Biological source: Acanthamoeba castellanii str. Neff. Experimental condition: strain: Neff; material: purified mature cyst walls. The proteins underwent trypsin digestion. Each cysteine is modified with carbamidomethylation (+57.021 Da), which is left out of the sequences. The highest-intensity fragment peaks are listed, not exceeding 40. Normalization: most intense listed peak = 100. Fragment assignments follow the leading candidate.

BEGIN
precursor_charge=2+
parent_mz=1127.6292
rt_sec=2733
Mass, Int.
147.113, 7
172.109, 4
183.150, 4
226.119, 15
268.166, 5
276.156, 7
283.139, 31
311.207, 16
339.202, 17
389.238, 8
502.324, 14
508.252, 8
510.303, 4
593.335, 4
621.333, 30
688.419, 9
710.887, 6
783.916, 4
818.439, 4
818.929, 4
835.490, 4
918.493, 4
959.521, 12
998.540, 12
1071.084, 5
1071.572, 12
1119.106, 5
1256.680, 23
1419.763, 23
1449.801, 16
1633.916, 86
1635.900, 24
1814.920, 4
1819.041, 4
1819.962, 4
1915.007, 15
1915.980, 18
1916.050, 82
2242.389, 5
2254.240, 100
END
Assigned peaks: 2254.240 parent; 1633.916 y14; 1916.050 y17; 283.139 int(PGQ); 621.333 b7; 1256.680 b13; 1419.763 b14; 339.202 b4; 311.207 a4; 226.119 int(QP); 502.324 y4; 998.540 y8; 688.419 y6; 508.252 int(PGAPGQ); 389.238 y3; 276.156 y2; 147.113 y1; 1071.084 y20²⁺; 268.166 b3; 1119.106 parent-NH3²⁺; 593.335 a7; 835.490 y7; 183.150 a2
Peptide candidates:
- LPGAPGQPSPLLQYFSVLLEK | 0.99
Chemical formula: C107H168N24O29
Theoretical neutral mass: 2253.2409 Da
Share of listed intensity explained: 78%
Cleavages seen: 11 of 20
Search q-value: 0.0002
Organism: Acanthamoeba castellanii
Measured neutral mass: 2253.244 Da
Order taken from the database: P2-G3, P5-Q7, P8-Q13, S16-V17